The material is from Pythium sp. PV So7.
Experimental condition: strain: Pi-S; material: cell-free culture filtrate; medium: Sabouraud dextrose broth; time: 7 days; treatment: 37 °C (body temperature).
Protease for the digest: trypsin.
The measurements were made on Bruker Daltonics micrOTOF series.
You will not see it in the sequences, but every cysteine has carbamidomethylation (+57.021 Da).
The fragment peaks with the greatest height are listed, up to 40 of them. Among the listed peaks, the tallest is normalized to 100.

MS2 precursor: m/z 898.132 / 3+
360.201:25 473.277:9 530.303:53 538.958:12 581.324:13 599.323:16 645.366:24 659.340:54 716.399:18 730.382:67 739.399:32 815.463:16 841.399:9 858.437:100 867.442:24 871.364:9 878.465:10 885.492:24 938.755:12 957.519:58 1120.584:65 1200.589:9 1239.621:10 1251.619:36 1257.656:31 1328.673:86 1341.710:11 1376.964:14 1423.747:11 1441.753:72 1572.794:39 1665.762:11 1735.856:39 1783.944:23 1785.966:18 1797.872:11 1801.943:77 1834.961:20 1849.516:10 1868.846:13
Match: AVLDTVNTASVEGALMYVQAEGINAR
How sure: 0.90
Formula: C115H190N32O40S | Monoisotopic mass: 2691.3538 Da | Protein match: Uncharacterized protein (P43SY_008155, A0AAD5Q9V4) | Measured neutral mass: 2691.374 Da | Residues the ladder does not order: A1-E12, N24-R26
Peak annotations:
- 360.20: y3 +NAR
- 473.28: y4 +I
- 530.30: y5 +G
- 659.34: y6 +E
- 730.38: y7 +A
- 858.44: y8 +Q
- 957.52: y9 +V
- 1120.58: y10 +Y
- 1251.62: y11 +M
- 1200.59: b12
- 1257.66: b13 +G
- 1328.67: b14 +A
- 1441.75: b15 +L
- 1572.79: b16 +M
- 1735.86: b17 +Y
- 1834.96: b18 +V
- 581.32: b6-H2O
- 867.44: b9-H2O
- 1239.62: b13-H2O
- 1423.75: b15-H2O